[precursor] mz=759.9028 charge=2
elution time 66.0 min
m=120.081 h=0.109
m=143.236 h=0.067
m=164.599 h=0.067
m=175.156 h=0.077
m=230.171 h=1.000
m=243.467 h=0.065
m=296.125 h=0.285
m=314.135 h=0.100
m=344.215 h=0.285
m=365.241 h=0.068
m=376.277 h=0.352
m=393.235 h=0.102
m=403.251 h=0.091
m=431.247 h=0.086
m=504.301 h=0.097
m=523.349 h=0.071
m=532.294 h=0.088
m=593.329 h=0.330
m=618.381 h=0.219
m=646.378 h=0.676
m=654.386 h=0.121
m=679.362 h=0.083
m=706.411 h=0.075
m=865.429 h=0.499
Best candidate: [TMT6plex]-NSTFADMFK[TMT6plex]
Probability correct: 0.99
Theoretical neutral mass: 1517.7954 Da
Bonds covered: 7 of 8
Organism: Danio rerio
Residues whose order the peaks leave open: A5-D6
Annotation: 120.081 Imm-F | 230.171 tag ion | 344.215 b1 | 376.277 y1 | 403.251 a2 | 431.247 b2 | 504.301 a3 | 523.349 y2 | 532.294 b3 | 654.386 y3 | 679.362 b4 | 865.429 b6

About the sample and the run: Taxonomy: Danio rerio. Protease for the digest: trypsin. Instrument: Q Exactive.